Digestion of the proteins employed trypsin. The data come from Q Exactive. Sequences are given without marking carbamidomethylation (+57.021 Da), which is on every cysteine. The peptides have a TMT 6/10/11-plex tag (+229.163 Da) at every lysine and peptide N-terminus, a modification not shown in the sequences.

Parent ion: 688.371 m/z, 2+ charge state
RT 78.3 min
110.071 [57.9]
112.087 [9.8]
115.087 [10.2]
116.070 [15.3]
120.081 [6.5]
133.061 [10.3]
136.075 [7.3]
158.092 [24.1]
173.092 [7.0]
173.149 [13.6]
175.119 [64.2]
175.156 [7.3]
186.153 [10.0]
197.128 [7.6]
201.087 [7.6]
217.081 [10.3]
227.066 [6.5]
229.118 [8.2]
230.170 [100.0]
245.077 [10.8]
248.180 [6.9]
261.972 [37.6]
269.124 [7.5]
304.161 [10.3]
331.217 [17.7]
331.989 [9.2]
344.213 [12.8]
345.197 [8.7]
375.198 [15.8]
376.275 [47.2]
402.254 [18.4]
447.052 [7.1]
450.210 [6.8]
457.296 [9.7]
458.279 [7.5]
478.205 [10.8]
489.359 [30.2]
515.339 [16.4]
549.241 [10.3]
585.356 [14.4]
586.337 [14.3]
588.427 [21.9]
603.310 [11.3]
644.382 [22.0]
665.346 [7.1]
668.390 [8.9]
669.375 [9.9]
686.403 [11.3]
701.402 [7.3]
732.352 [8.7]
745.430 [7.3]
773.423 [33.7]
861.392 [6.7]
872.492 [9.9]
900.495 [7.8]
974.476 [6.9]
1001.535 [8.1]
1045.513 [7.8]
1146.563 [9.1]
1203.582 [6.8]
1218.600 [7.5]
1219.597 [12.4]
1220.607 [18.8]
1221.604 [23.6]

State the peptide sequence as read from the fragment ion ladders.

The neutral mass is 1374.727 Da for the 2+ precursor at m/z 688.371.

Start at 19.018 (water plus a proton) and follow the y series from the C-terminus:
y1 175.119: +156.101 = R
y2 304.161: +129.042 = E
y3 375.198: +71.037 = A
y5 603.310: +228.112 = tentatively D + L/I, or E + V, or M + P, order unknown
y6 732.352: +129.042 = E
y7 861.392: +129.040 = E
y8 974.476: +113.084 = L/I
y9 1045.513: +71.037 = A
Taking the last y ion from MH+ leaves 330.22 = T with the terminal +229.16

In the b series, reading runs from the N-terminus and begins at a proton (1.007):
b1 331.217: +330.210 = T with the terminal +229.16
b2 402.254: +71.037 = A
b3 515.339: +113.085 = L/I
b4 644.382: +129.043 = E
b5 773.423: +129.041 = E
b6 872.492: +99.069 = V
b7 1001.535: +129.043 = tentatively E
The gap from the last b ion to the whole peptide (MH+, less water) is 356.19, which corresponds to a gap (residues unknown)

Together the steps give TALEEV(129.043 Da)AER, with each open stretch written as its mass. Read L as L or I.

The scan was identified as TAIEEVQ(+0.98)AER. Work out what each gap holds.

129.043: Q(+0.98), 129.043 by calculation
Calculated mass 1374.719 Da; observed 1374.727 Da.

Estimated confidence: 90%
What each peak is: 230.170 -> intact tag, 175.119 -> y1, 773.423 -> b5, 158.092 -> y1-NH3, 644.382 -> b4, 402.254 -> b2, 331.217 -> b1, 515.339 -> b3, 375.198 -> y3, 603.310 -> y5, 304.161 -> y2, 872.492 -> b6, 112.087 -> R-NH3 immonium, 732.352 -> y6, 1001.535 -> b7, 1045.513 -> y9, 745.430 -> a5, 974.476 -> y8, 861.392 -> y7